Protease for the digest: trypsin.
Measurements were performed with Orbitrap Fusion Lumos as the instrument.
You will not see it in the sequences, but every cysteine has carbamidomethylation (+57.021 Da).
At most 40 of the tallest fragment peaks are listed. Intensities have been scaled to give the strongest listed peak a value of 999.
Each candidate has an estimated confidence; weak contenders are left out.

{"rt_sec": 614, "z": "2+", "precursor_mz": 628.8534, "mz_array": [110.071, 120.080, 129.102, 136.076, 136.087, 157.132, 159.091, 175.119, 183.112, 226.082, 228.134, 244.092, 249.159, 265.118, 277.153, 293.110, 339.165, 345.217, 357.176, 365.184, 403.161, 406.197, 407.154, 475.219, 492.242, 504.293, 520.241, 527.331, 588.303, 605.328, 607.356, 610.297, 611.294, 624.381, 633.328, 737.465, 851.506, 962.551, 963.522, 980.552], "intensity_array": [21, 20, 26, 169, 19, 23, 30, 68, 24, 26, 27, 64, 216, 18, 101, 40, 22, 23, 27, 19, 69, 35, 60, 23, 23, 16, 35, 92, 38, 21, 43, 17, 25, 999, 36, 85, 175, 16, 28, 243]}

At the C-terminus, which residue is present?
Arginine, i.e. R.

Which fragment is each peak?
175.119 = y1 | 527.331 = y5 | 624.381 = y6 | 737.465 = y7 | 851.506 = y8 | 980.552 = y9 | 277.153 = b2 | 406.197 = b3 | 520.241 = b4 | 633.328 = b5 | 607.356 = y6-NH3 | 962.551 = y9-H2O | 963.522 = y9-NH3 | 249.159 = a2 | 492.242 = a4 | 605.328 = a5 | 226.082 = internal EN-H2O | 228.134 = internal NL | 244.092 = internal EN | 265.118 = internal YE-CO | 293.110 = internal YE | 339.165 = internal ENL-H2O | 357.176 = internal ENL | 407.154 = internal YEN | 136.076 = Imm-Y

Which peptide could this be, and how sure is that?
1. LYENLPPAALR - 0.99

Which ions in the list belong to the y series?
y1, y5, y6, y7, y8 and y9.

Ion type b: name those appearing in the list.
b2, b3, b4 and b5.

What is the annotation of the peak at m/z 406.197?
That's b3 at m/z 406.197, in other words the first 3 residues (LYE), charge 1+.